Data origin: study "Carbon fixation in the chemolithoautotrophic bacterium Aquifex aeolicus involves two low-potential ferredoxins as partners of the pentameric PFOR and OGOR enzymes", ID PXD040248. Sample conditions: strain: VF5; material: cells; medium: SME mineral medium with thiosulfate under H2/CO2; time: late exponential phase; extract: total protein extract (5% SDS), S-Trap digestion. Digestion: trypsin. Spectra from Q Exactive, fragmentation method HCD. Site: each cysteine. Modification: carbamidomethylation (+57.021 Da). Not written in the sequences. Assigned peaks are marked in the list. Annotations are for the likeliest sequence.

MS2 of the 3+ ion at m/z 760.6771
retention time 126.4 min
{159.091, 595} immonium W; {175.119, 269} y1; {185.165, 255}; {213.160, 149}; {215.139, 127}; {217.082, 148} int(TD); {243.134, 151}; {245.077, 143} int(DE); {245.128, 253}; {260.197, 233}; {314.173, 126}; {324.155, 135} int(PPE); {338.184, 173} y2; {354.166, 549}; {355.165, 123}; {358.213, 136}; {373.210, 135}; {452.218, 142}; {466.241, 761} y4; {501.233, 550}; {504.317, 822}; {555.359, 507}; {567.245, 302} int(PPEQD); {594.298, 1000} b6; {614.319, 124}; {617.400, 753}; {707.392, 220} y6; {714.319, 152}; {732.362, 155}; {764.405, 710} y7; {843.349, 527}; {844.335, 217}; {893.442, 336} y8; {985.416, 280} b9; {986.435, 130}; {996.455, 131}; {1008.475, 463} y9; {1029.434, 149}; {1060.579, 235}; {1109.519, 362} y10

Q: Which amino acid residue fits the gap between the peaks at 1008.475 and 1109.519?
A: With a residue mass of 101.048, threonine (T) matches the gap of 101.044.

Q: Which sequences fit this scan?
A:
- AAPPEQDFEWTDEGIQGAYR (confident, 99%)

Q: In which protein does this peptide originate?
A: Leucine--tRNA ligase subunit beta (leuS', O67646), residues 75 to 94.